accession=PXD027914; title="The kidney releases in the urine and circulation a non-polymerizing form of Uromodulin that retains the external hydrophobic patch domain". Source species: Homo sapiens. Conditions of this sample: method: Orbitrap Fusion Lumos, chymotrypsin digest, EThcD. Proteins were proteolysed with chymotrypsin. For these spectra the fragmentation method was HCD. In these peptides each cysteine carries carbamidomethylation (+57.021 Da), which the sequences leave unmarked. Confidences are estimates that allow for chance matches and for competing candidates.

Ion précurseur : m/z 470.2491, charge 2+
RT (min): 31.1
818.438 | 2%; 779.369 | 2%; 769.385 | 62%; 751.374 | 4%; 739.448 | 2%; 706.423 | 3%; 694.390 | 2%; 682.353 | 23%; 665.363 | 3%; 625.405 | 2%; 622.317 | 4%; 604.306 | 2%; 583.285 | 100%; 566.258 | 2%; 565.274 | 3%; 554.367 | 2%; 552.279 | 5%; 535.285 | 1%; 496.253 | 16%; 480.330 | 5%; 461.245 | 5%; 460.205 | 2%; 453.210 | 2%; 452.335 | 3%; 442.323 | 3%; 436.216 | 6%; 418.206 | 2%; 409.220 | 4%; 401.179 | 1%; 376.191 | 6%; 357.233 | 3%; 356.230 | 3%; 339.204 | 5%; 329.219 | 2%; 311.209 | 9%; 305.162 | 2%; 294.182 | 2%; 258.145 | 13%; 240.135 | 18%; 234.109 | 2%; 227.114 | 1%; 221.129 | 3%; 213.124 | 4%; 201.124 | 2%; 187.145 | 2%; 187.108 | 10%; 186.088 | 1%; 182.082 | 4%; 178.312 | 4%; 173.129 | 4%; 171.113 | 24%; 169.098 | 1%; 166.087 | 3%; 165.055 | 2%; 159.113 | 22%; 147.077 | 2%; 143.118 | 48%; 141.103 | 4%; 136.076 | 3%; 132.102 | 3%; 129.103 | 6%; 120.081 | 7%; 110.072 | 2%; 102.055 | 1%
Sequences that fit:
1) GLSVSSSRF (60%)
2) GLSVSSRFS (35%)
Observed mass: 938.484 Da
Annotated peaks for the first candidate: 583.285 -> y5, 769.385 -> y7, 143.118 -> a2, 171.113 -> b2, 682.353 -> y6, 159.113 -> SV-28 internal, 240.135 -> b3-18, 496.253 -> y4, 258.145 -> b3, 187.108 -> SV internal, 120.081 -> imm(F), 376.191 -> y7-18^2, 339.204 -> b4-18, 461.245 -> parent-18^2, 751.374 -> y7-18, 173.129 -> LS-28 internal, 409.220 -> y3, 565.274 -> y5-18, 166.087 -> y1, 418.206 -> SSSR internal, 201.124 -> LS internal, 305.162 -> y2-17, 566.258 -> y5-17, 169.098 -> SV-18 internal